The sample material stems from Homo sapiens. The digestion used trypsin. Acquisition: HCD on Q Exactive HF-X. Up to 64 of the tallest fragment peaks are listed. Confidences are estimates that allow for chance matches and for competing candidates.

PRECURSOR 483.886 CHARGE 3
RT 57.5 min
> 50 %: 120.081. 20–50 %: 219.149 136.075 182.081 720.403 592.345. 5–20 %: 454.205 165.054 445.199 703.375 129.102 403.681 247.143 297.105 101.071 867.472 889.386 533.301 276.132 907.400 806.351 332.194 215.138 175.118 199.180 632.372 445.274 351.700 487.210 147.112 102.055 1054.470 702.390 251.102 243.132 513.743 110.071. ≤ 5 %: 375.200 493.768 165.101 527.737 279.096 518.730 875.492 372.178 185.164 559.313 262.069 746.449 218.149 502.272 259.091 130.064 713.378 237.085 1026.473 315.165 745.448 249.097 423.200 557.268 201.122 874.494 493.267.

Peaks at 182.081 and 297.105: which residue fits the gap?
The residue matching the gap of 115.024 is aspartate (D), residue mass 115.027.

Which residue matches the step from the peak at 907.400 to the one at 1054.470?
The interval measures 147.070 and matches phenylalanine (F), residue mass 147.068.

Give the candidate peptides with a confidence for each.
HRFSYDTFVDY
Confidence in the match: 99%

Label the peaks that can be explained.
110.071 = H immonium | 120.081 = F immonium | 136.075 = Y immonium | 182.081 = y1 | 219.149 = int FV-CO | 247.143 = int FV | 251.102 = int SY | 279.096 = y2-H2O | 297.105 = y2 | 403.681 = b6++ | 445.199 = b7-H2O++ | 454.205 = b7++ | 518.730 = b8-H2O++ | 527.737 = b8++ | 806.351 = b6 | 889.386 = b7-H2O | 907.400 = b7 | 1026.473 = a8 | 1054.470 = b8

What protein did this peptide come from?
E3 ubiquitin-protein ligase RNF114 (RNF114, Q9Y508), residues 199 to 209.

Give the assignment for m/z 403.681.
You are looking at b6++ at m/z 403.681, which corresponds to the first 6 residues (HRFSYD), charge 2+.